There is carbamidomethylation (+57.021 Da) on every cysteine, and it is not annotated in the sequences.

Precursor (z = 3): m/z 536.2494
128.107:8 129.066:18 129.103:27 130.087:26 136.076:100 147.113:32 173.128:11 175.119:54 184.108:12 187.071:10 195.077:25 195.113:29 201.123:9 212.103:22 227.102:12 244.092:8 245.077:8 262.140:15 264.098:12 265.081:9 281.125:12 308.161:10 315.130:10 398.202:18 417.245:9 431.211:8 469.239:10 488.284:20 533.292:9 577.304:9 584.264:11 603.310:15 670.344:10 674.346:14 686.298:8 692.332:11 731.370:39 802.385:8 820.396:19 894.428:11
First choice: [+42.0106]-IGGQADEYGADALER, probable
Elemental formula: C67H103N19O27; Calculated mass: 1605.7271 Da; Precursor mass error: -0.4 ppm; Share of listed intensity explained: 55%; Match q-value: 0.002; Residues the ladder does not order: I1-Q4, L13-E14
Peak labels:
128.107 8 a1
129.066 18 int GA
129.103 27 ?
130.087 26 ?
136.076 100 Imm-Y
147.113 32 ?
173.128 11 ?
175.119 54 y1
184.108 12 ?
187.071 10 int AD
195.077 25 ?
195.113 29 b2-H2O
201.123 9 ?
212.103 22 ?
227.102 12 ?
244.092 8 int GAD
245.077 8 int DE
262.140 15 ?
264.098 12 ?
265.081 9 ?
281.125 12 ?
308.161 10 ?
315.130 10 int QAD
398.202 18 b4
417.245 9 y3
431.211 8 ?
469.239 10 b5
488.284 20 y4
533.292 9 ?
577.304 9 ?
584.264 11 b6
603.310 15 y5
670.344 10 ?
674.346 14 y6
686.298 8 ?
692.332 11 ?
731.370 39 y7
802.385 8 ?
820.396 19 ?
894.428 11 y8

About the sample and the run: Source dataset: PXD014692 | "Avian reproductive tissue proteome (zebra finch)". The sample under study is from Taeniopygia guttata. Conditions of this sample: run type: fraction series; extract: RIPA buffer protein extract, SDS-PAGE in-gel tryptic digest. Proteins were digested with trypsin. The mass spectrometer used was Q Exactive, with HCD as the fragmentation method.